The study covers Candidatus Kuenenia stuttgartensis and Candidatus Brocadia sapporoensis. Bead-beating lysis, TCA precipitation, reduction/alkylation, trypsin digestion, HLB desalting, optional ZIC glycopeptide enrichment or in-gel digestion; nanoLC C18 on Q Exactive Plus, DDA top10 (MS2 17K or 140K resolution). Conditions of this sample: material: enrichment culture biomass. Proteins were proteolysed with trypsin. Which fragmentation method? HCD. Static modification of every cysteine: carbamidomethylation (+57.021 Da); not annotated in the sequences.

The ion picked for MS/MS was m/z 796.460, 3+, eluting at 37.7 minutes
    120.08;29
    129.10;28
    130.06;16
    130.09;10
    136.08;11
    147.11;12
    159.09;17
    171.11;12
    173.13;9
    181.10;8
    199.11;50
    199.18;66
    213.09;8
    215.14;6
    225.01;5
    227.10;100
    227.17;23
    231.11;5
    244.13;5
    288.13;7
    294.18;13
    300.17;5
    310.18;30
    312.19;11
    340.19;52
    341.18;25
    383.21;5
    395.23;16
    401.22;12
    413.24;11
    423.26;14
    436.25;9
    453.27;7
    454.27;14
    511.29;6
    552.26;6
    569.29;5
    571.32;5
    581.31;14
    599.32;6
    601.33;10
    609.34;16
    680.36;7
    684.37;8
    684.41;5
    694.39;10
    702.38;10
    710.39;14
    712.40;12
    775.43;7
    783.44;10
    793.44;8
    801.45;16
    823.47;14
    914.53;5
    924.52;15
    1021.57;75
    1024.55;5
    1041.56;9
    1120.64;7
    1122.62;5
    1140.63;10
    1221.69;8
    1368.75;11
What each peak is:
y1 +K 147.11
y2 +Y 310.18
y3 +L 423.26
y4 +W 609.34
y5 +T 710.39
y6 +L 823.47
y7 +T 924.52
y8 +P 1021.57
y8²⁺ 511.29
y9 +V 1120.64
y10 +T 1221.69
y11 +F 1368.75
b2 +IL 227.17
b4 +PE 453.27
y1-H2O 129.10
y1-NH3 130.09
a2 199.18
int PTL-H2O 294.18
int PTL 312.19
int LPE 340.19
int PDK 341.18
int LTW-H2O 383.21
int LTW 401.22
int PTLT 413.24
int LPDK 454.27
int PELPD 552.26
int PTLTW 599.32
int PDKLF 601.33
int PELPDK 680.36
int PDKLFT 702.38
int PTLTWL 712.40
imm F 120.08
imm Y 136.08
imm W 159.09
Possible peptides:
1) ILPELPDKLFTVPTLTWLYK (high, 99%)
Modifications: none
Theoretical neutral mass: 2386.3552 Da
Matched intensity: 61%
Backbone bonds with an ion: 13 of 19
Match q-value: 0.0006
Neutral mass: 2386.358 Da